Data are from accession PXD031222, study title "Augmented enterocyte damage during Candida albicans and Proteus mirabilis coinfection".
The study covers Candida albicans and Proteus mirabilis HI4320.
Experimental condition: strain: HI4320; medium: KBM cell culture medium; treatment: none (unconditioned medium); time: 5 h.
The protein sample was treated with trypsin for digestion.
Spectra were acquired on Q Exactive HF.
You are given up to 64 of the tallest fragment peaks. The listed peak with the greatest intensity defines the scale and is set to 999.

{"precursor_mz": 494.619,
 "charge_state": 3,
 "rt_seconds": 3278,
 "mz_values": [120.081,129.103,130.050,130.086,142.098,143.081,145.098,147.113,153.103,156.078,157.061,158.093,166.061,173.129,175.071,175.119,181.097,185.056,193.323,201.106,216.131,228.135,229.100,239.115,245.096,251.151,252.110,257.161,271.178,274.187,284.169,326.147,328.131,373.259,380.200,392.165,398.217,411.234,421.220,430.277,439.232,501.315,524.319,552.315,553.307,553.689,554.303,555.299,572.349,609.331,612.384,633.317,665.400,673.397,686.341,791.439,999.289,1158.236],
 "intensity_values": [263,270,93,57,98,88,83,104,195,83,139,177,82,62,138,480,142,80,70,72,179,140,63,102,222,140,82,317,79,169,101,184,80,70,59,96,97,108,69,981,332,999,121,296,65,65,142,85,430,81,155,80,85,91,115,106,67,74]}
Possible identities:
* ISTHLLGSTAAGVVR (99%)
Molecular formula: C64H112N20O20; Monoisotopic mass: 1480.8362 Da; Matched intensity: 59%; Cleavages seen: 10 of 14; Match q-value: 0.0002; From protein: Universal stress protein (uspG2, B4EX86); Species: Proteus mirabilis; Neutral mass: 1480.835 Da; Order taken from the database: I1-H4, G7-S8
Ion assignments:
175.119,y1+
274.187,y2+
373.259,y3+
430.277,y4+
501.315,y5+
572.349,y6+
673.397,y7+
439.232,b4+
552.315,b5+
665.400,b6+
555.299,b12++
158.093,y1-NH3+
257.161,y2-NH3+
421.220,b4-H2O+
791.439,b8-H2O+
173.129,a2+
411.234,a4+
524.319,a5+
143.081,AA internal
228.135,AGV internal
239.115,TH internal
251.151,HL internal
326.147,STH internal